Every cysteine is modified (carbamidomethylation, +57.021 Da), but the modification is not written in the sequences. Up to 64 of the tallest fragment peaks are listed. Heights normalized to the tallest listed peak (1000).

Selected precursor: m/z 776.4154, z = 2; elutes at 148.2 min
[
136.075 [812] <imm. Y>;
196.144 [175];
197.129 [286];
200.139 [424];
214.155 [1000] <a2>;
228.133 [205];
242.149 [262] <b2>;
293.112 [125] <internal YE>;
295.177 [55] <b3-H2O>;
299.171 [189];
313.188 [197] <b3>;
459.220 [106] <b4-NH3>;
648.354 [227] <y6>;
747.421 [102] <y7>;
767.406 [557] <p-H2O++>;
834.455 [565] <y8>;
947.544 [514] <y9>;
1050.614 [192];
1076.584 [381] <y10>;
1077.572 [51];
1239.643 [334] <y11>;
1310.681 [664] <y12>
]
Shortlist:
- QIAYELSVSEATIK	secure, 99%
Calculated monoisotopic mass: 1550.8192 Da
Bonds covered: 7 of 13
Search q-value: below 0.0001
Organism: Pseudomonas putida
Neutral mass: 1550.816 Da
Residues the ladder does not order: Q1-I2, S9-K14

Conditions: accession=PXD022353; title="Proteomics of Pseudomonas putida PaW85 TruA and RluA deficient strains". The sample is from Pseudomonas putida KT2440. Experimental condition: strain: PaW85 (KT2440 isogenic); material: whole cells; genotype: rluA deletion; medium: M9 glucose + casamino acids; time: mid-log phase. Enzyme: trypsin. Data acquired on LTQ Orbitrap XL.